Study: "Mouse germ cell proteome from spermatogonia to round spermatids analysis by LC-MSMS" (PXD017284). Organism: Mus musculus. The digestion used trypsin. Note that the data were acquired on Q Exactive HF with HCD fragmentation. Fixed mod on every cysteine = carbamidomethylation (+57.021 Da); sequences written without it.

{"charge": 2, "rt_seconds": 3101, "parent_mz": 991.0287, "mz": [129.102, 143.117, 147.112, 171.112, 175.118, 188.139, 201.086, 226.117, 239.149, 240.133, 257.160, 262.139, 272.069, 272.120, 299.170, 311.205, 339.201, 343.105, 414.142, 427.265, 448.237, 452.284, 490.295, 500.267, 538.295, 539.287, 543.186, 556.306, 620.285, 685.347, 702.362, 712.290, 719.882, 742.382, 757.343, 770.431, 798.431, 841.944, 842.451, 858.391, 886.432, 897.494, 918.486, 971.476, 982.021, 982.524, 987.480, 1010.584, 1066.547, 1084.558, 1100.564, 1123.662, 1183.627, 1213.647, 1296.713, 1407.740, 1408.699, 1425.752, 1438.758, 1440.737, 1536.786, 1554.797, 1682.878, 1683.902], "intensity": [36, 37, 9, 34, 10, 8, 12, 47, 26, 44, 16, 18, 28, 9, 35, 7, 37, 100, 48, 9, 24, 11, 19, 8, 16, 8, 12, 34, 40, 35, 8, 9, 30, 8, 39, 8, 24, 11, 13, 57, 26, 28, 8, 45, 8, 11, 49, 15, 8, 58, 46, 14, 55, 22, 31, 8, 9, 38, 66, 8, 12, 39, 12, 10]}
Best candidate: GLQKEEIVLLTHGDSVDK [99%]
Molecular formula: C86H145N23O30
Theoretical neutral mass: 1980.0528 Da
Bond coverage: 14 of 17
Species: Mus musculus
Order not fixed by the main ion series: G1-L2, G13-D14, S15-V16
What each peak is:
147.112 y1+
262.139 y2+
448.237 y4+
620.285 y6+
757.343 y7+
858.391 y8+
971.476 y9+
1084.558 y10+
1183.627 y11+
1296.713 y12+
1425.752 y13+
1554.797 y14+
1682.878 y15+
841.944 y15++
171.112 b2+
299.170 b3+
427.265 b4+
556.306 b5+
685.347 b6+
798.431 b7+
897.494 b8+
1010.584 b9+
1123.662 b10+
129.102 y1-H2O+
1066.547 y10-H2O+
1407.740 y13-H2O+
1536.786 y14-H2O+
538.295 b5-H2O+
143.117 a2+
982.021 parent-H2O++
982.524 parent-NH3++
257.160 QK internal
500.267 KEEI internal
842.451 y15++ M+1